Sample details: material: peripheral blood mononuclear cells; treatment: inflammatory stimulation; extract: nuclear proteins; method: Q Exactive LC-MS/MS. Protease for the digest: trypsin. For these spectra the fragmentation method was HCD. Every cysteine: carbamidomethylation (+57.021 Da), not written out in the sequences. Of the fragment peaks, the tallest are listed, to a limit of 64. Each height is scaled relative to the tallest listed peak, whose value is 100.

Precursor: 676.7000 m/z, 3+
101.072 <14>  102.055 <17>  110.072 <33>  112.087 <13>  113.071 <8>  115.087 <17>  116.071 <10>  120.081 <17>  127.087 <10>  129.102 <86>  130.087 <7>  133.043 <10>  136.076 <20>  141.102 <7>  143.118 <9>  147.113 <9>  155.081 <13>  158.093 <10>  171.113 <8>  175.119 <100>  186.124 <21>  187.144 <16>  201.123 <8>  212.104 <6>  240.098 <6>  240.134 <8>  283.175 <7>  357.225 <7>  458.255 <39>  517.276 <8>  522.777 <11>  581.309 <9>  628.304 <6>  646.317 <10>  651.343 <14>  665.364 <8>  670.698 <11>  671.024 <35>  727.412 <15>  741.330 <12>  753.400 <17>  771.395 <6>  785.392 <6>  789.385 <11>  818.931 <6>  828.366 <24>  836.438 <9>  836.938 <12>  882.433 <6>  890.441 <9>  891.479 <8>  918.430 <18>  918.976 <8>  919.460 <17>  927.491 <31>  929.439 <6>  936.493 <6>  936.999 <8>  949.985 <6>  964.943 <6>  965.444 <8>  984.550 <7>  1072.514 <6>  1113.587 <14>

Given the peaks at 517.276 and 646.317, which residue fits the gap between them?
The gap comes to 129.041. The residue that fits is glutamate (E), residue mass 129.043.

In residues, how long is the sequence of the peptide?
The peptide is 16 residues long.

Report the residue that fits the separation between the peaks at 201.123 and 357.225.
The spacing of 156.102 matches arginine (R), whose residue mass is 156.101.

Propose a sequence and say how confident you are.
#1 LSRLQEKEELRELNDR: firm, 99%

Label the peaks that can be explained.
175.119 y1, 458.255 y7++, 671.024 precursor-NH3+++, 927.491 b15++, 102.055 E immonium, 727.412 b6, 101.072 Q immonium, 1113.587 b9, 651.343 y10++, 112.087 R-NH3 immonium, 836.938 y13++ isotope, 522.777 y8++, 670.698 precursor-H2O+++, 646.317 y5, 158.093 y1-NH3, 836.438 y13++, 201.123 b2, 918.976 b15-NH3++, 517.276 y4, 984.550 b8, 357.225 b3, 628.304 y5-H2O, 785.392 y6-NH3

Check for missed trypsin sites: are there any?
The sequence shows 3: after R3, K7 and R11.

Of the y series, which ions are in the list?
y1, y4, y5, y7, y8, y10 and y13.

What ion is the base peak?
That's y1 at m/z 175.119, in other words the last residue (R), charge 1+.

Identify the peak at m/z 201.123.
The peak at m/z 201.123 is b2: the first 2 residues (LS), charge 1+.